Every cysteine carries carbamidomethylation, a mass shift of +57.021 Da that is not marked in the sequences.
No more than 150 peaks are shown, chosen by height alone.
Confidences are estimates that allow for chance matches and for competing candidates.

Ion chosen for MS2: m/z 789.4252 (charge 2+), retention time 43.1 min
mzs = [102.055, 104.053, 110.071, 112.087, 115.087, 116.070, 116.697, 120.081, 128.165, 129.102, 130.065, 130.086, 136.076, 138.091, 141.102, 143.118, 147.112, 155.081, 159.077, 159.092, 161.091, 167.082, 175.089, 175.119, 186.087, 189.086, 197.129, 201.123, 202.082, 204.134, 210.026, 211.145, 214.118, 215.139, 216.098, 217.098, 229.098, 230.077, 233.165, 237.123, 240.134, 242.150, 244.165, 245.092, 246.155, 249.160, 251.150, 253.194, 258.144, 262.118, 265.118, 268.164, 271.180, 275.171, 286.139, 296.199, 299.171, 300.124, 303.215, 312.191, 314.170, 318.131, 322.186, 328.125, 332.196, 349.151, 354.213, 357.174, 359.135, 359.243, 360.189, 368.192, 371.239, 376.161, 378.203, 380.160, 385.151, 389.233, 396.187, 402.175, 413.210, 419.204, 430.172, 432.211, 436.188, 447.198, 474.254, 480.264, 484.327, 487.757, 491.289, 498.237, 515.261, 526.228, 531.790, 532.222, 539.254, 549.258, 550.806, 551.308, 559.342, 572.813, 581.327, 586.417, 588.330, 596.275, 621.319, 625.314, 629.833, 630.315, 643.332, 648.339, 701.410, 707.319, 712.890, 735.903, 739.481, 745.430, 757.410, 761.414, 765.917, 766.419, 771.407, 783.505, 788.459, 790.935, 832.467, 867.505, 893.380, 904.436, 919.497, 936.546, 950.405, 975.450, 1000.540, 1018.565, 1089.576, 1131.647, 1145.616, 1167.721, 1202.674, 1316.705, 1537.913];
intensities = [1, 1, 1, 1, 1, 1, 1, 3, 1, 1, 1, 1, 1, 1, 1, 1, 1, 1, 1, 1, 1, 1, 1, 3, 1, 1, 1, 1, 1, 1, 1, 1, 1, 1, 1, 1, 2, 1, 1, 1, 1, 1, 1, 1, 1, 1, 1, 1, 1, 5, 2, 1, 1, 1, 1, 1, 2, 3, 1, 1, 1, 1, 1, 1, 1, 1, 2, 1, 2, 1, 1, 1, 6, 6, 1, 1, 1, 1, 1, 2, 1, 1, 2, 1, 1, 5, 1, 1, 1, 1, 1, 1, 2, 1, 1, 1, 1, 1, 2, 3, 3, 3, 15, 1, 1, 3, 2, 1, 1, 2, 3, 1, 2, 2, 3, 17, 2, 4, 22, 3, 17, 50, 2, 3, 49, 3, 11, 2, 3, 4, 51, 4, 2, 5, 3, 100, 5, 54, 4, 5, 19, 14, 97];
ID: FNNAIVSSFNIPVR
Chance of being right: 0.99
PTMs: none
Formula: C72H112N20O20
Calculated monoisotopic mass: 1576.8362 Da
Precursor error: -0.2 ppm
Bond coverage: 10 of 13
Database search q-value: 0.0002
Source protein: Heme oxygenase (PPAR00522_LOCUS3489, A0A7S0Y954)
Order not shown by the fragments: F1-N2, F9-N10, P12-V13
Annotation: 1018.565 (y9) | 1131.647 (y10) | 919.497 (y8) | 832.467 (y7) | 376.161 (b3) | 371.239 (y3) | 447.198 (b4) | 262.118 (b2) | 745.430 (y6) | 175.119 (y1) | 120.081 (immonium F) | 354.213 (y3-NH3) | 299.171 (internal-NAI) | 430.172 (b4-NH3) | 359.135 (b3-NH3) | 419.204 (a4) | 484.327 (y4) | 349.151 (internal-SFN) | 186.087 (internal-NA) | 197.129 (internal-PV) | 245.092 (b2-NH3) | 211.145 (internal-IP) | 112.087 (immonium R-NH3)

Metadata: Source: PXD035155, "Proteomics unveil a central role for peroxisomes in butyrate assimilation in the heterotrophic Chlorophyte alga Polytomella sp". Source species: Polytomella sp. SAG 198.80. Conditions of this sample: strain: SAG 198.80; material: cells; medium: HBP medium with butyrate (1 gC/L); time: exponential growth phase. The digest was prepared with trypsin. Instrument | Q Exactive HF.